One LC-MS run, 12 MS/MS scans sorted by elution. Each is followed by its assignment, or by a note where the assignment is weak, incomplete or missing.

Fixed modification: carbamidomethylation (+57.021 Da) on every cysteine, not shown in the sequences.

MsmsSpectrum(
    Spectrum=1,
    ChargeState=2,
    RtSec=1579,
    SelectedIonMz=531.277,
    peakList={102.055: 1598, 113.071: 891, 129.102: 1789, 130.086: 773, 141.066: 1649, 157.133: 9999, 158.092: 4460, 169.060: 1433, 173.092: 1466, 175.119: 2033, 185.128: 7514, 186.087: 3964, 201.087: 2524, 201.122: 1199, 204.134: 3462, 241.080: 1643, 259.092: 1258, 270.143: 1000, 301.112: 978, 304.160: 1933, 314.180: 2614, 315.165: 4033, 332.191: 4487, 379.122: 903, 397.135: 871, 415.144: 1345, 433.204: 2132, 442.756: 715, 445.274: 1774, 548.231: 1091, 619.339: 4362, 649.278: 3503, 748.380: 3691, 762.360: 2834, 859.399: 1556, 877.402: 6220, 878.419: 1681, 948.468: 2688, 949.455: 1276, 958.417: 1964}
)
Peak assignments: 204.134 = y(2) +GK, 332.191 = y(3) +Q, 445.274 = y(4) +I, 619.339 = y(6) +SS, 748.380 = y(7) +E, 948.468 = y(9) +AE, 185.128 = b(2) +LA, 129.102 = y(1)-H2O, 130.086 = y(1)-NH3, 314.180 = y(3)-H2O, 315.165 = y(3)-NH3, 157.133 = a(2), 173.092 = int(AE-CO), 201.087 = int(AE), 201.122 = int(SI), 241.080 = int(EE-H2O), 259.092 = int(EE), 102.055 = immonium E
Possible sequences: {"LAEESSIQGK": "80%", "LAEESSLQGK": "15%"}
The I/L forms fit the peaks equally well.
Probable second peptide in the scan: NADLTDEER (2+), giving 175.119 = y(1), 186.087 = b(2), 301.112 = b(3), 304.160 = y(2), 433.204 = y(3), 548.231 = y(4), 649.278 = y(5), 762.360 = y(6)

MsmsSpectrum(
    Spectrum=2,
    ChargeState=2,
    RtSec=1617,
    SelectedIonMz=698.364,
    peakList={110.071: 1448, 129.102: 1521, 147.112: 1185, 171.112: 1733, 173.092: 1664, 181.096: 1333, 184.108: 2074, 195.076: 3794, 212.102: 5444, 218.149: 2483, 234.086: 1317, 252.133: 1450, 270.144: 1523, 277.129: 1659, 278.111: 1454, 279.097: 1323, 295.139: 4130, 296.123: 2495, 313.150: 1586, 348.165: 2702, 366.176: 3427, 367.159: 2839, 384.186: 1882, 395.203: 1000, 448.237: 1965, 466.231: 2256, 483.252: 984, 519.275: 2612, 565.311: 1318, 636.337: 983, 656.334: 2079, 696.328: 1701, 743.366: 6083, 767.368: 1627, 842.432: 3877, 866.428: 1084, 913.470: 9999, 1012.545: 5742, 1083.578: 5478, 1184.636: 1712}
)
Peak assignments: 147.112 = y(1) +K, 218.149 = y(2) +A, 448.237 = y(4) +TE, 519.275 = y(5) +A, 656.334 = y(6) +H, 743.366 = y(7) +S, 842.432 = y(8) +V, 913.470 = y(9) +A, 1012.545 = y(10) +V, 1083.578 = y(11) +A, 212.102 = b(2) +NP, 313.150 = b(3) +T, 384.186 = b(4) +A, 483.252 = b(5) +V, 129.102 = y(1)-H2O, 195.076 = b(2)-NH3, 295.139 = b(3)-H2O, 296.123 = b(3)-NH3, 366.176 = b(4)-H2O, 367.159 = b(4)-NH3, 466.231 = b(5)-NH3, 636.337 = b(7)-NH3, 184.108 = a(2), 171.112 = int(AV), 173.092 = int(TA), 252.133 = int(PTA-H2O), 270.144 = int(PTA), 395.203 = int(AVSH), 110.071 = immonium H
Possible sequences: {"NPTAVAVSHATEAK": "99%"}
Theoretical neutral mass: 1394.7154 Da
Matched intensity: 83%
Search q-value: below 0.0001

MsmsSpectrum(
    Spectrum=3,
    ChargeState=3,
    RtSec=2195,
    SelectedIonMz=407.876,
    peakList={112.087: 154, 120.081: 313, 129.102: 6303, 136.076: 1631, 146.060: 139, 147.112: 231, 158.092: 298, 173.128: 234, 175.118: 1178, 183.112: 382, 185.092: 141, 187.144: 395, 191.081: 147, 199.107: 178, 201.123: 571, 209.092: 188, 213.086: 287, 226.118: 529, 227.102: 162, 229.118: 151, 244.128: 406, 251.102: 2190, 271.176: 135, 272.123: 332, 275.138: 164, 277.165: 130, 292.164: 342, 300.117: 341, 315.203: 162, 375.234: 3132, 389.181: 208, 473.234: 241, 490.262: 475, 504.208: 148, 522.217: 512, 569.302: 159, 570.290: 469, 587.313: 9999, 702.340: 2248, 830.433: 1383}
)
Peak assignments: 175.118 = y(1) +R, 375.234 = y(3) +SL, 490.262 = y(4) +D, 587.313 = y(5) +P, 702.340 = y(6) +D, 830.433 = y(7) +K, 229.118 = b(2) +ID, 158.092 = y(1)-NH3, 271.176 = y(2)-NH3, 473.234 = y(4)-NH3, 569.302 = y(5)-H2O, 570.290 = y(5)-NH3, 201.123 = a(2), 185.092 = int(DP-CO), 213.086 = int(DP), 244.128 = int(KD), 292.164 = int(YK), 300.117 = int(PDS), 522.217 = int(DYKD), 112.087 = immonium R-NH3, 136.076 = immonium Y
Possible sequences: {"IDYKDPDSLR": "99%"}
Theoretical neutral mass: 1220.6037 Da
Matched intensity: 66%
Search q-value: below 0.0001

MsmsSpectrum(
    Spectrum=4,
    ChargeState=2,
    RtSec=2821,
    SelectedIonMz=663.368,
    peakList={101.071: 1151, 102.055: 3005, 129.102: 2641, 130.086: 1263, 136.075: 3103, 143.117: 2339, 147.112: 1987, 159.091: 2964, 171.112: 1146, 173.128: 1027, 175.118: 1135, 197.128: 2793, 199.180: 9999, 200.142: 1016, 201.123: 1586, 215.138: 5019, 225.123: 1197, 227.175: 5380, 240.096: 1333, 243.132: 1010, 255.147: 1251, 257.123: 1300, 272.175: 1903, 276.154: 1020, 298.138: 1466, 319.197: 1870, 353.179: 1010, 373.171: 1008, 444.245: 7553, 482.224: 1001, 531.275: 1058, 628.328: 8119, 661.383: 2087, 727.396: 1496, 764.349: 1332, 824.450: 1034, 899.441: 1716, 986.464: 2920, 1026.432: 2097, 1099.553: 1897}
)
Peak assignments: 147.112 = y(1) +K, 276.154 = y(2) +E, 444.245 = y(4) +PA, 531.275 = y(5) +S, 628.328 = y(6) +P, 727.396 = y(7) +V, 899.441 = y(9) +GD, 986.464 = y(10) +S, 1099.553 = y(11) +L, 227.175 = b(2) +II, 129.102 = y(1)-H2O, 130.086 = y(1)-NH3, 199.180 = a(2), 173.128 = int(LS-CO), 197.128 = int(VP), 201.123 = int(LS), 298.138 = int(PAE), 353.179 = int(PSPA), 373.171 = int(LSGD), 482.224 = int(PSPAE), 102.055 = immonium E
Possible sequences: {"IILSGDVPSPAEK": "99%"}
Theoretical neutral mass: 1324.7238 Da
Matched intensity: 64%
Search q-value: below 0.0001

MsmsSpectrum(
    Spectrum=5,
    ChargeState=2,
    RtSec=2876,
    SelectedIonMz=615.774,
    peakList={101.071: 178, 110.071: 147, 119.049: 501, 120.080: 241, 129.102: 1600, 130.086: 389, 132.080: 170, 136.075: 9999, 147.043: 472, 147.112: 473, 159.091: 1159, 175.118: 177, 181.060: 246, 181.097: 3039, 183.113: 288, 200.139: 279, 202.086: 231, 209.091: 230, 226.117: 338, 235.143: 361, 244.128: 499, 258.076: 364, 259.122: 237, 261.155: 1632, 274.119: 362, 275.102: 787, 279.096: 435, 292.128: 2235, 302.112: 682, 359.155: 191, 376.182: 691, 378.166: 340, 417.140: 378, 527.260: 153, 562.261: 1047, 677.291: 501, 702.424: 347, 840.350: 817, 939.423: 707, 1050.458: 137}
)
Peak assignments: 147.112 = y(1) +K, 261.155 = y(2) +N, 376.182 = y(3) +D, 562.261 = y(4) +W, 677.291 = y(5) +D, 840.350 = y(6) +Y, 939.423 = y(7) +V, 292.128 = b(2) +YQ, 129.102 = y(1)-H2O, 130.086 = y(1)-NH3, 244.128 = y(2)-NH3, 359.155 = y(3)-NH3, 1050.458 = y(8)-NH3, 274.119 = b(2)-H2O, 275.102 = b(2)-NH3, 279.096 = int(YD), 302.112 = int(DW), 378.166 = int(VYD), 417.140 = int(DWD), 101.071 = immonium Q, 136.075 = immonium Y, 159.091 = immonium W
Possible sequences: {"YQVYDWDNK": "99%"}
Theoretical neutral mass: 1229.5353 Da
Matched intensity: 76%
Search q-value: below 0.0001

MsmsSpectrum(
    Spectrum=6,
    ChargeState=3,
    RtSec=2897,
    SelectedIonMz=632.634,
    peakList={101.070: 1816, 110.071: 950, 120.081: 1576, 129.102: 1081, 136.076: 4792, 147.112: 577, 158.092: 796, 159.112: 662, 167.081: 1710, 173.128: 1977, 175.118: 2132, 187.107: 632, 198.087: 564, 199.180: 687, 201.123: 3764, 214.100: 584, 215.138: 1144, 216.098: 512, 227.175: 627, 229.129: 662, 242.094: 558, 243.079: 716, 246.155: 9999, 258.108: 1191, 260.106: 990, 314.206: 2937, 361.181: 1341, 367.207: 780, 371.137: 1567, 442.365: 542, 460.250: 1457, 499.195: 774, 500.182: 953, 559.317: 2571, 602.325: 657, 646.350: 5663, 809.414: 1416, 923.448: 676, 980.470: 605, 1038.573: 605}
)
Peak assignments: 175.118 = y(1) +R, 246.155 = y(2) +A, 361.181 = y(3) +D, 460.250 = y(4) +V, 559.317 = y(5) +V, 646.350 = y(6) +S, 809.414 = y(7) +Y, 923.448 = y(8) +N, 980.470 = y(9) +G, 260.106 = b(2) +QM, 158.092 = y(1)-NH3, 229.129 = y(2)-NH3, 242.094 = b(2)-H2O, 243.079 = b(2)-NH3, 371.137 = b(3)-NH3, 499.195 = b(4)-H2O, 500.182 = b(4)-NH3, 101.070 = a(1), 159.112 = int(SV-CO), 187.107 = int(SV), 198.087 = int(NT-H2O), 216.098 = int(NT), 258.108 = int(QE), 136.076 = immonium Y
Possible sequences: {"QMQELANTGNYSVVDAR": "99%"}
Theoretical neutral mass: 1894.8843 Da
Matched intensity: 68%
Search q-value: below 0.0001

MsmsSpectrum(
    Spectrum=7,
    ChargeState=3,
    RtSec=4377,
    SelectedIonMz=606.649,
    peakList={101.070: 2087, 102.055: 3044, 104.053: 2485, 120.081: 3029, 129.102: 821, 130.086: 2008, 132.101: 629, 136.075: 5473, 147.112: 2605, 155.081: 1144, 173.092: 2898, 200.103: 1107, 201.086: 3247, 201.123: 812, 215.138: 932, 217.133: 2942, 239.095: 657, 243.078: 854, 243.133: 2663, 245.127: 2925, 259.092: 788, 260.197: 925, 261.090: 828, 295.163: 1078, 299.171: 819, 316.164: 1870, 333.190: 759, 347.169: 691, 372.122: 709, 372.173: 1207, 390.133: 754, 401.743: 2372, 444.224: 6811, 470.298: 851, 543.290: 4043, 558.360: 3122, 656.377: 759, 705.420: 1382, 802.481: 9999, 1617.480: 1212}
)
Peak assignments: 147.112 = y(1) +K, 260.197 = y(2) +I, 558.360 = y(5) +AQV, 802.481 = y(7) +PF, 401.743 = y(7)(2+), 201.086 = b(2) +AE, 129.102 = y(1)-H2O, 130.086 = y(1)-NH3, 470.298 = y(4)-NH3, 173.092 = a(2), 200.103 = int(AQ), 215.138 = int(EL-CO), 217.133 = int(PF-CO), 243.078 = int(EM-H2O), 243.133 = int(EL), 245.127 = int(PF), 259.092 = int(EE), 261.090 = int(EM), 299.171 = int(AQV), 316.164 = int(APF), 347.169 = int(FAQ), 372.122 = int(EEM-H2O), 372.173 = int(ELE), 390.133 = int(EEM), 444.224 = int(PFAQ), 543.290 = int(PFAQV), 656.377 = int(PFAQVI), 101.070 = immonium Q, 102.055 = immonium E, 104.053 = immonium M, 120.081 = immonium F
Possible sequences: {"AELEEMEIAPFAQVIK": "90%"}
Theoretical neutral mass: 1816.9281 Da
Matched intensity: 84%
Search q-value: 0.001

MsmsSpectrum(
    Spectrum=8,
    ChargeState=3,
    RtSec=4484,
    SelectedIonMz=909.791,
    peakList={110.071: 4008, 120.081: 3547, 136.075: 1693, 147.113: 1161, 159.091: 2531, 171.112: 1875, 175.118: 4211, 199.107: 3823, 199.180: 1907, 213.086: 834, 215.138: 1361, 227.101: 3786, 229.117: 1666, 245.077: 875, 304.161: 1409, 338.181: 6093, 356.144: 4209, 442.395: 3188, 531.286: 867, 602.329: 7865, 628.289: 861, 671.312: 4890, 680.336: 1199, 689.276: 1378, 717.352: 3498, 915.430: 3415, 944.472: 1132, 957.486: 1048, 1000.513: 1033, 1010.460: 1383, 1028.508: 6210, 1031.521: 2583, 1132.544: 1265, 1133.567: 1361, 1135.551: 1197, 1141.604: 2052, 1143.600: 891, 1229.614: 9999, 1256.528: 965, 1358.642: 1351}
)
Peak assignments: 175.118 = y(1) +R, 304.161 = y(2) +E, 531.286 = y(4) +LN, 602.329 = y(5) +A, 717.352 = y(6) +D, 944.472 = y(8) +NL, 1031.521 = y(9) +S, 1132.544 = y(10) +T, 1229.614 = y(11) +P, 1358.642 = y(12) +E, 671.312 = b(6), 915.430 = b(8) +PF, 1028.508 = b(9) +L, 1141.604 = b(10) +L, 171.112 = int(PT-CO), 199.107 = int(PT), 227.101 = int(EP), 229.117 = int(LD), 245.077 = int(DE), 628.289 = int(PTSNLD), 110.071 = immonium H, 120.081 = immonium F
Possible sequences: {"AFLHDSPFLLLDEPTSNLDALNER": "99%"}
Theoretical neutral mass: 2726.3552 Da
Matched intensity: 68%
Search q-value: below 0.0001

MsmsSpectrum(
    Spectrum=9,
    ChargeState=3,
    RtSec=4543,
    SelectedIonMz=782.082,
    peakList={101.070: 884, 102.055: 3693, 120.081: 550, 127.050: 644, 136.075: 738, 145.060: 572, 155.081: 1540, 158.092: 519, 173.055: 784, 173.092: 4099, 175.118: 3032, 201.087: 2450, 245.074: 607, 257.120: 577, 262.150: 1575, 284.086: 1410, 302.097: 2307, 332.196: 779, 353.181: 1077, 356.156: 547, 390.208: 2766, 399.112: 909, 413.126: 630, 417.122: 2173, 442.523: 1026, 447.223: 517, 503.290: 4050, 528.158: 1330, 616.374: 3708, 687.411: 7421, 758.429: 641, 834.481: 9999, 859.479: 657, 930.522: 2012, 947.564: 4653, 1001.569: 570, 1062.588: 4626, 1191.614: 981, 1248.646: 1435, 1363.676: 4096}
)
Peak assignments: 175.118 = y(1) +R, 758.429 = y(6), 859.479 = y(7) +T, 930.522 = y(8) +A, 1001.569 = y(9) +A, 257.120 = b(2) +QQ, 158.092 = y(1)-NH3, 353.181 = b(3)-NH3, 101.070 = a(1), 102.055 = immonium E
Possible sequences: {"QQIISQAASVSETAATIEEIVR": "90%"}
Theoretical neutral mass: 2343.2282 Da
Matched intensity: 17%
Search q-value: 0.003

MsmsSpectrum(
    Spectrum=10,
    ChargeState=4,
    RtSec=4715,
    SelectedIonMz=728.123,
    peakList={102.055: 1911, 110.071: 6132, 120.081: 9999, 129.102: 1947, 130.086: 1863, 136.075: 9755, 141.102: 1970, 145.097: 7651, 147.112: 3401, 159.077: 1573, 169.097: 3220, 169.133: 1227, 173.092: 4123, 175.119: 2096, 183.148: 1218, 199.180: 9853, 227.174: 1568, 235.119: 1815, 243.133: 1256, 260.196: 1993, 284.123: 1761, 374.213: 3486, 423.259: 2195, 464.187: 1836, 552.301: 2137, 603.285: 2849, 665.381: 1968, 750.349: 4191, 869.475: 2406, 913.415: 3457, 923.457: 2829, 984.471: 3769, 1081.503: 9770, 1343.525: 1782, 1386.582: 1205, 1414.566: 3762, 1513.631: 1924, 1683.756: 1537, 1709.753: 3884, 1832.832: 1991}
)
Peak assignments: 147.112 = y(1) +K, 260.196 = y(2) +L, 423.259 = y(3) +Y, 552.301 = y(4) +E, 665.381 = y(5) +I, 869.475 = y(7) +GF, 227.174 = b(2) +LL, 129.102 = y(1)-H2O, 130.086 = y(1)-NH3, 199.180 = a(2), 284.123 = int(DAP), 464.187 = int(PHND), 102.055 = immonium E, 110.071 = immonium H, 120.081 = immonium F, 136.075 = immonium Y
Possible sequences: {"LLDAPLHEFLPHNDAELDGFIEYLK": "90%"}
Theoretical neutral mass: 2908.4647 Da
Matched intensity: 46%
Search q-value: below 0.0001

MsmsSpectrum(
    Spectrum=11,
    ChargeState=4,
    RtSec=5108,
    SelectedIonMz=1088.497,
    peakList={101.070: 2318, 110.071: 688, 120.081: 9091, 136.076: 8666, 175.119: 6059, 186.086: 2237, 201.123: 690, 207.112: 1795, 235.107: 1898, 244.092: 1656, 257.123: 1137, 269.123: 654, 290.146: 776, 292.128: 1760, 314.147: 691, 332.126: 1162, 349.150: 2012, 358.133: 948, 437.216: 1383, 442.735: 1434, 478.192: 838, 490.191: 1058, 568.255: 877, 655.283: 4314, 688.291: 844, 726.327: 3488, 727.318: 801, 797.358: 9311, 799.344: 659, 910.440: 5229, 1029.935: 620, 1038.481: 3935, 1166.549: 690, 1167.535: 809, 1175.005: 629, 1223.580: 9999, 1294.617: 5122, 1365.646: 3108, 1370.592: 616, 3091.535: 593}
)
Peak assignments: 175.119 = y(1) +R, 290.146 = y(2) +D, 437.216 = y(3) +F, 568.255 = y(4) +M, 655.283 = y(5) +S, 726.327 = y(6) +A, 797.358 = y(7) +A, 910.440 = y(8) +I, 1166.549 = y(10) +QQ, 1223.580 = y(11) +G, 1294.617 = y(12) +A, 1365.646 = y(13) +A, 235.107 = b(2) +YA, 349.150 = b(3) +N, 478.192 = b(4) +E, 332.126 = b(3)-NH3, 688.291 = b(6)-NH3, 1175.005 = b(20)-NH3(2+), 1370.592 = b(24)-H2O(2+), 207.112 = a(2), 186.086 = int(AN), 244.092 = int(NE), 257.123 = int(QQ), 292.128 = int(YQ), 314.147 = int(GQQ), 358.133 = int(NEN), 101.070 = immonium Q, 110.071 = immonium H, 120.081 = immonium F, 136.076 = immonium Y
Possible sequences: {"YANENLGTNIEMHPEDFVYQGTFSDIAAGQQIAASMFDR": "90%"}
Theoretical neutral mass: 4349.9634 Da
Matched intensity: 89%
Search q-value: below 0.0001

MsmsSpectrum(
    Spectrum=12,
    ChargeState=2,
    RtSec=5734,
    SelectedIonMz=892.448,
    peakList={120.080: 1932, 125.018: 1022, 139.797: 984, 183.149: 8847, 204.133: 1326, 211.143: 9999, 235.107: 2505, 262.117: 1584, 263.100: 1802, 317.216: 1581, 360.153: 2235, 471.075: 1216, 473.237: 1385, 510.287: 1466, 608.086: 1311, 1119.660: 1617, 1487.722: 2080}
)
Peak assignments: 204.133 = y(2) +GK, 317.216 = y(3) +L, 263.100 = b(2) +DF, 360.153 = b(3) +P, 473.237 = b(4) +L, 235.107 = a(2), 510.287 = int(PLVEA), 120.080 = immonium F
Possible sequences: {"DFPLVEAFFNASELGK": "90%"}
Theoretical neutral mass: 1782.8829 Da
Matched intensity: 33%
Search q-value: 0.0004

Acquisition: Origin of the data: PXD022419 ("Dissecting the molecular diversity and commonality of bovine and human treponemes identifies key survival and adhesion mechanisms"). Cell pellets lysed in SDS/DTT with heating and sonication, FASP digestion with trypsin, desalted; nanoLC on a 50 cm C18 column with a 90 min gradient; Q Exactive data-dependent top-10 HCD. Recorded for this sample: material: cell pellet. Proteolysis was carried out with trypsin. Mass spectrometer used: Q Exactive.